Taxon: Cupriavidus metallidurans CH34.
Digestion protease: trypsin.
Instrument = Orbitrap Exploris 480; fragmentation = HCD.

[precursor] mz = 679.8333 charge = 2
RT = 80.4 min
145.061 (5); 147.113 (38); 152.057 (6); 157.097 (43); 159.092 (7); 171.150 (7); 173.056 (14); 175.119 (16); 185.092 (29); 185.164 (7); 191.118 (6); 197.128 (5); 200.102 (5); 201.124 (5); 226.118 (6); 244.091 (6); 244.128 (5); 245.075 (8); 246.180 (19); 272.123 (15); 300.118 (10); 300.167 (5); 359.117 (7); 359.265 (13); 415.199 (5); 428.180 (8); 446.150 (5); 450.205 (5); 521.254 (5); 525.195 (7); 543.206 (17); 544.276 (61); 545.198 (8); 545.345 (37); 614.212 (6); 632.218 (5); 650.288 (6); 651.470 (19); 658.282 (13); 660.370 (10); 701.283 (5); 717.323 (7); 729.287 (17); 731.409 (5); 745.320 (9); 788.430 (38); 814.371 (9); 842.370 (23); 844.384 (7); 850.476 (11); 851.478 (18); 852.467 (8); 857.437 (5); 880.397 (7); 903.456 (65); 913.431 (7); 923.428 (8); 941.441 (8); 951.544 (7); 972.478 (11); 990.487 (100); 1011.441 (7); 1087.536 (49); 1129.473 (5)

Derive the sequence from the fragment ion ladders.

The neutral mass is 1357.652 Da for the 2+ precursor at m/z 679.8333.

y series, read from the C-terminus, starting from water plus a proton (19.018):
y1 147.113: +128.095 = K
y2 246.180: +99.067 = V
y3 359.265: +113.085 = L/I
y4 545.345: +186.080 = W
y5 660.370: +115.025 = D
y6 731.409: +71.039 = A
y7 788.430: +57.021 = G
y8 903.456: +115.026 = possibly D
y9 990.487: +87.031 = S
y10 1087.536: +97.049 = P
Mass difference, last y ion to MH+: 271.12 = a gap consistent with D + R

b ions: N-terminus first, starting mass one proton (1.007):
b2 173.056: +172.049 = a gap consistent with D + G
b3 272.123: +99.067 = V

What the steps support is [gap 172.049]VPS[gap 115.026]GADWLVK; they leave the rest open. L = Leu or Ile.

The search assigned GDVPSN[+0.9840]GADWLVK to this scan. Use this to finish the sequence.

GD accounts for the 172.049 gap (calc. 172.048).
N[+0.9840] accounts for the 115.026 gap (calc. 115.027).
The whole peptide comes to 1357.651 Da, against 1357.652 measured.

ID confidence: 0.99
Fragment ions: 145.061 (a2), 147.113 (y1), 157.097 (PS-28 internal), 159.092 (imm W), 173.056 (b2), 185.092 (PS internal), 197.128 (VP internal), 244.091 (N[+0.9840]GA internal), 244.128 (a3), 246.180 (y2), 272.123 (b3), 300.118 (PSN[+0.9840] internal), 359.117 (N[+0.9840]GAD internal), 359.265 (y3), 415.199 (DWL internal), 428.180 (PSN[+0.9840]GA internal), 543.206 (PSN[+0.9840]GAD internal), 544.276 (y10^2+), 545.345 (y4), 660.370 (y5), 731.409 (y6), 788.430 (y7), 903.456 (y8), 972.478 (y9-18), 990.487 (y9), 1087.536 (y10)